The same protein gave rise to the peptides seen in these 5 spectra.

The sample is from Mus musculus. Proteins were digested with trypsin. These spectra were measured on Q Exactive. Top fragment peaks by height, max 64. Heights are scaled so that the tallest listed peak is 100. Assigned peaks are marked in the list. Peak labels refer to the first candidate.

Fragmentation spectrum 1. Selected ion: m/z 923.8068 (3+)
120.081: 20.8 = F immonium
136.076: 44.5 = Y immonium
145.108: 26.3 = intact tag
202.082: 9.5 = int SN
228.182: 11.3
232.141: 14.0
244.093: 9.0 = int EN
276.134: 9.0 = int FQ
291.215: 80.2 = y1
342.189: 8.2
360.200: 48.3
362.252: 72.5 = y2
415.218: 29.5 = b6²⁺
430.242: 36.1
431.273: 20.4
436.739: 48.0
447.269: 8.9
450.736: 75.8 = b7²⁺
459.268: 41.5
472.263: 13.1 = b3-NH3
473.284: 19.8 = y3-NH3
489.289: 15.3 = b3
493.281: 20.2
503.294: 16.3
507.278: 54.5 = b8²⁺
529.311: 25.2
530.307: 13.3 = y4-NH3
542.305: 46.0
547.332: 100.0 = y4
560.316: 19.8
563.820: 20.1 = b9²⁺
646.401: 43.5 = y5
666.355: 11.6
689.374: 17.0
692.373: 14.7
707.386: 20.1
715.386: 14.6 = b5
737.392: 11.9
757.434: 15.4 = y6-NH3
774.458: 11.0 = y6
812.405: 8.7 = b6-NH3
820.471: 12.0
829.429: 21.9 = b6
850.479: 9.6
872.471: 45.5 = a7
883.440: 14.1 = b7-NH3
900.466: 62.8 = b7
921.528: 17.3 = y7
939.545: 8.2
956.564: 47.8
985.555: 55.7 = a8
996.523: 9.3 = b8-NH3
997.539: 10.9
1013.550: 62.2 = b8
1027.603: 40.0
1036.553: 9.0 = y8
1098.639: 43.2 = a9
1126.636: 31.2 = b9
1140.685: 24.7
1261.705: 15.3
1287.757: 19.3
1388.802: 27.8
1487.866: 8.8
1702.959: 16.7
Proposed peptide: [iTRAQ4plex]-TSRPENAIIYSNNEDFQVGQAK[iTRAQ4plex]
Certainty: very high, 99%

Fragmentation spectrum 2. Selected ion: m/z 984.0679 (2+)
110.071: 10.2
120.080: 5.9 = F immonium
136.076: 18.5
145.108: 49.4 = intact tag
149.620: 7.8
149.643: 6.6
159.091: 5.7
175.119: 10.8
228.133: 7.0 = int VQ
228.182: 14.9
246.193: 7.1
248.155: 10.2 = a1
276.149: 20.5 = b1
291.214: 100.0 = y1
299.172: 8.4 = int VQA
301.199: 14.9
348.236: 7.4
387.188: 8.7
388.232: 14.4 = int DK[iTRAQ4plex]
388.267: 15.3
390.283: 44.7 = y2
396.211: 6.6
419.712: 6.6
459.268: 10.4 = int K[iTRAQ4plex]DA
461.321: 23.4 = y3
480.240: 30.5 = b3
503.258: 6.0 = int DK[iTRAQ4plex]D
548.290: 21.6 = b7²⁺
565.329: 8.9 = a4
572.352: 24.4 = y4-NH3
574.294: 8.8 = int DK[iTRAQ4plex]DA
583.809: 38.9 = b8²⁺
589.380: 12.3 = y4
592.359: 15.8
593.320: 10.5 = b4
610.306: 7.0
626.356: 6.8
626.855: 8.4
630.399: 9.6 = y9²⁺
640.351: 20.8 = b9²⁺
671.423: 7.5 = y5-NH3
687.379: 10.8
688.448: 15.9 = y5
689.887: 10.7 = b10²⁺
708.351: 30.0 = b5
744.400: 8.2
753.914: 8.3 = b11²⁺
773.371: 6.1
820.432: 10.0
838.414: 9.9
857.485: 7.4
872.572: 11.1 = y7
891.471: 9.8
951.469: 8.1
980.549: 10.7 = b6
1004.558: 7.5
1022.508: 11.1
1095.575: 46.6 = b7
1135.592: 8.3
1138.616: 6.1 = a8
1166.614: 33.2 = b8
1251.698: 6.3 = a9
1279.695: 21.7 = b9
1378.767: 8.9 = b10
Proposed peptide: [iTRAQ4plex]-MFGIDK[iTRAQ4plex]DAIVQAVK[iTRAQ4plex]
Certainty: very high, 99%

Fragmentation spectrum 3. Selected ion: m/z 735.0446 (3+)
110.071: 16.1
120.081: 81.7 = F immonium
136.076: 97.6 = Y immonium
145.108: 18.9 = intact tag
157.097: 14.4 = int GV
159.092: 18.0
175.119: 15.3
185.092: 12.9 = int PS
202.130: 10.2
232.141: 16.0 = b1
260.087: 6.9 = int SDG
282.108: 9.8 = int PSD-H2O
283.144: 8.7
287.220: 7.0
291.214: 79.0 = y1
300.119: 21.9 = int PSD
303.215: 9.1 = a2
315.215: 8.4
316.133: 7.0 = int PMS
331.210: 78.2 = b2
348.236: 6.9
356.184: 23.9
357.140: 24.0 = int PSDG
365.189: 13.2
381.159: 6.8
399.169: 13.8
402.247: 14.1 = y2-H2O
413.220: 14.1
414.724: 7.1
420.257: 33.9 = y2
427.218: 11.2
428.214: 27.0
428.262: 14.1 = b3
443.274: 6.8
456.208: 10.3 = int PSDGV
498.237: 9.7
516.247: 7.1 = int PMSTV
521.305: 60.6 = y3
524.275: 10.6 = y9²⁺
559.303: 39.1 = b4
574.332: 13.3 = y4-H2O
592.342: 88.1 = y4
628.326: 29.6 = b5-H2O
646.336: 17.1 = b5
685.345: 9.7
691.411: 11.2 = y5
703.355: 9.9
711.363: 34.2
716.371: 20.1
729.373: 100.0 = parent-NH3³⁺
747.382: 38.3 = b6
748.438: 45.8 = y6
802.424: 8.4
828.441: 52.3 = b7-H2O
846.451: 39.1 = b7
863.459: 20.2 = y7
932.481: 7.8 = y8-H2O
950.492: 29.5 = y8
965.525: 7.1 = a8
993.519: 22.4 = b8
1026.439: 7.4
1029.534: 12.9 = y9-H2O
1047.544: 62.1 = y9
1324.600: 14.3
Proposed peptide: [iTRAQ4plex]-SVPMSTVFYPSDGVATEK[iTRAQ4plex]
Certainty: very high, 99%

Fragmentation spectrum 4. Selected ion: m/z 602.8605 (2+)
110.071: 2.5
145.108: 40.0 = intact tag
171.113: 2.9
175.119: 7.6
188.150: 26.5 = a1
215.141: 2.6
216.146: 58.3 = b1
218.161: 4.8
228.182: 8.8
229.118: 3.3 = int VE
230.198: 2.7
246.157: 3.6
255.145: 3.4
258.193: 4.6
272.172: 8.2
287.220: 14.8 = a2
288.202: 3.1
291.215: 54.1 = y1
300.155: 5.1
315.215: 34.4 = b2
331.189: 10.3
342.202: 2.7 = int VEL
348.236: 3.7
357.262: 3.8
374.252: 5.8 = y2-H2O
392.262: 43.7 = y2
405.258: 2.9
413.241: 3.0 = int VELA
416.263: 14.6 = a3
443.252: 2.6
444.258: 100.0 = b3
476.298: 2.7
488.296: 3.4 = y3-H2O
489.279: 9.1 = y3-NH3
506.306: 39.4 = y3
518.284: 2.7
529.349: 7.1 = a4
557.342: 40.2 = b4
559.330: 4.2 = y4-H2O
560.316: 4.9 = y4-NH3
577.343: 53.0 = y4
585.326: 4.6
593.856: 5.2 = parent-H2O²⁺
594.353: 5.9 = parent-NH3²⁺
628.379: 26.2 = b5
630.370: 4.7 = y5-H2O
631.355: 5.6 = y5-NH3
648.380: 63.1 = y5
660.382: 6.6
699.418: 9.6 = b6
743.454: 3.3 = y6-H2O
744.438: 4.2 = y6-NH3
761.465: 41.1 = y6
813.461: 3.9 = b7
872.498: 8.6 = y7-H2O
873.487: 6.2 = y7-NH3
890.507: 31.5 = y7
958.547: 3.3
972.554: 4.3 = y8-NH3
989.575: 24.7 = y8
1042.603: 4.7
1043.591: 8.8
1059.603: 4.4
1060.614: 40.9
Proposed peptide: [iTRAQ4plex]-AVELAANTK[iTRAQ4plex]
Certainty: very high, 99%

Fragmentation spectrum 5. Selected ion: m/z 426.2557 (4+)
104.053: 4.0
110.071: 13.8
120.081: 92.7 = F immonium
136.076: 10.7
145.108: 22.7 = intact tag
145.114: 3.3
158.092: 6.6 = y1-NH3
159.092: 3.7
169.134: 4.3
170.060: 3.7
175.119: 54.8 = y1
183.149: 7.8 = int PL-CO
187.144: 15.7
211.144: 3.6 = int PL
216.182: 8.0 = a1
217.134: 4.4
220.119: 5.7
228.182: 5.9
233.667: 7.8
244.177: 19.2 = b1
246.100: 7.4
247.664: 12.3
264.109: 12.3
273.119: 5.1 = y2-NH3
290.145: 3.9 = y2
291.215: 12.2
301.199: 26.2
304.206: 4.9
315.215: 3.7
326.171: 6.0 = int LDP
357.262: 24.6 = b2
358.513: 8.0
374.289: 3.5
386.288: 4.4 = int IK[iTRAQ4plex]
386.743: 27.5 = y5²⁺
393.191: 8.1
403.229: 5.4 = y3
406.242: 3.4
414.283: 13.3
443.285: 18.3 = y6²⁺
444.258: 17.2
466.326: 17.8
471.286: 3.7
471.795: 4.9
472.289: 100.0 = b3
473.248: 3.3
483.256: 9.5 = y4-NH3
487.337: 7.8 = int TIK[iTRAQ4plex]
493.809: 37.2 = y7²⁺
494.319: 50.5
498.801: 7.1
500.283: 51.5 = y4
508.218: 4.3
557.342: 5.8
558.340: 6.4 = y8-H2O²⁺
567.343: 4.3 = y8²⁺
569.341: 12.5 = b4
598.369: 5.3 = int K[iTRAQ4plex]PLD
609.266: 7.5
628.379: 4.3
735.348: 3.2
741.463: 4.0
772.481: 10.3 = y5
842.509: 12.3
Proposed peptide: [iTRAQ4plex]-VLDPFTIK[iTRAQ4plex]PLDR
Certainty: high, 90%

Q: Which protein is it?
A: Transketolase (Tkt, P40142).

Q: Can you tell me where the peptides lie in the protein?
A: SVPMSTVFYPSDGVATEK (439-456), AVELAANTK (457-465), TSRPENAIIYSNNEDFQVGQAK (472-493), VLDPFTIKPLDR (531-542), MFGIDKDAIVQAVK (604-617).

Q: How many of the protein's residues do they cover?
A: In residues: 75 of 623, or 12%.